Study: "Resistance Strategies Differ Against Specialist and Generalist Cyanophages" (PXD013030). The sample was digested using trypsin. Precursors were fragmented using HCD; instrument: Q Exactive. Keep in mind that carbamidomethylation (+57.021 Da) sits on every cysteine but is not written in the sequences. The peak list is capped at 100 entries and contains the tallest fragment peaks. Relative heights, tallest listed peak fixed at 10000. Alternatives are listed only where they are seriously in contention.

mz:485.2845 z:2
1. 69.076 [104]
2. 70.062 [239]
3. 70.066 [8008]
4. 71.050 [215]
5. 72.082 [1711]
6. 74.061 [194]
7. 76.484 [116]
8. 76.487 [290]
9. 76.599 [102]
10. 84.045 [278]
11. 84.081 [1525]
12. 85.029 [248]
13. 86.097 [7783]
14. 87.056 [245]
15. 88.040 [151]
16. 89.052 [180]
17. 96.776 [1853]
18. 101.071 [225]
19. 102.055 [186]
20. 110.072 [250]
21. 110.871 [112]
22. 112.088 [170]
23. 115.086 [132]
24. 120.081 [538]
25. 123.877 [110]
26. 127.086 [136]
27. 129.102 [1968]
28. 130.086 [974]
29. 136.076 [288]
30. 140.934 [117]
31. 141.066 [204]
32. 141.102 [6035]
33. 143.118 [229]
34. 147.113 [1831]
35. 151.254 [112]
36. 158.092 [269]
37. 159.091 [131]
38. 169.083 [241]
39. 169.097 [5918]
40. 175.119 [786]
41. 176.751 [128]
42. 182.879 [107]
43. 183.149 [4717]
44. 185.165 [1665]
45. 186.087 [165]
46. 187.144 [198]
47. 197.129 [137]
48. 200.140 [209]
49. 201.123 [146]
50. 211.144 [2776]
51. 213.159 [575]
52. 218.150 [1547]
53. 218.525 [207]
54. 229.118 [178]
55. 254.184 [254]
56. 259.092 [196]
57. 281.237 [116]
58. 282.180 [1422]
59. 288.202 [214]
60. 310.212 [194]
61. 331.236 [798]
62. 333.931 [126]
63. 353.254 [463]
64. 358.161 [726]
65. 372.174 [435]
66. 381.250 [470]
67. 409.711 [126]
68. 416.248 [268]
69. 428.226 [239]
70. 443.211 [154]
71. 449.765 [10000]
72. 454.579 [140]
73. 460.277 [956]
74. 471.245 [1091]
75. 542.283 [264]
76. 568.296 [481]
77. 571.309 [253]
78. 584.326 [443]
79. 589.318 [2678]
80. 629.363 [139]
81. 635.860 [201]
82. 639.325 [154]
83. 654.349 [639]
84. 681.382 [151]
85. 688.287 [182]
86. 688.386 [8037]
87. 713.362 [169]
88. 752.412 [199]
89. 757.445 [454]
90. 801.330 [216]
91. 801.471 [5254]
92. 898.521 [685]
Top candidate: APIVEEIAK, probability 0.99
Modifications: none
Intensity explained: 86%
Cleavages seen: 8 of 8
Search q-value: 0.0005
Cleavage: one end was not made by the enzyme
Order taken from the database: none
Matched peaks:
70.07 immonium P
72.08 immonium V
84.05 immonium E-H2O
84.08 immonium K-NH3
86.10 immonium L/I
102.06 immonium E
129.10 y1-H2O
130.09 y1-NH3
141.10 a2
147.11 y1
169.10 b2
183.15 int PI-CO
185.17 int IV-CO
200.14 y2-H2O
201.12 y2-NH3
211.14 int PI
213.16 int IV
218.15 y2
229.12 int VE
254.18 a3
259.09 int EE
282.18 b3
310.21 int PIV
331.24 y3
353.25 a4
358.16 int VEE
372.17 int EEI
381.25 b4
443.21 int EEIA
449.77 y8²⁺
460.28 y4
471.25 int IVEE
568.30 int PIVEE
571.31 y5-H2O
589.32 y5
681.38 int PIVEEI
688.39 y6
752.41 b7
801.47 y7
898.52 y8